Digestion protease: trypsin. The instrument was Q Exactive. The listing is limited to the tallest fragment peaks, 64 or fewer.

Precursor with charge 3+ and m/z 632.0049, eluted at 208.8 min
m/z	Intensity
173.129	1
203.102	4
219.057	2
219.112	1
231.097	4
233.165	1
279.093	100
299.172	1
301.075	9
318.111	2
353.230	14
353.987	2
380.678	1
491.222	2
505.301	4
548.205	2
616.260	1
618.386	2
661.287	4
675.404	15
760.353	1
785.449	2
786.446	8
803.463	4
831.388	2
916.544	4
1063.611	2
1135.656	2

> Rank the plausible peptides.
* TEMDALVAFLQGLGTSIK (confident)

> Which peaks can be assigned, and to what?
203.102: a2; 231.097: b2; 299.172: internal LQG; 318.111: internal MDA; 505.301: y5; 548.205: b5; 618.386: y6; 661.287: b6; 675.404: y7; 760.353: b7; 785.449: y8-H2O; 786.446: y8-NH3; 803.463: y8; 831.388: b8; 916.544: y9; 1063.611: y10

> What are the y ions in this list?
y5, y6, y7, y8, y9 and y10.

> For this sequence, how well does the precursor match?
With a calculated m/z of 632.0045, the error comes to +0.6 ppm.

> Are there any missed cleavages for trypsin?
None were missed.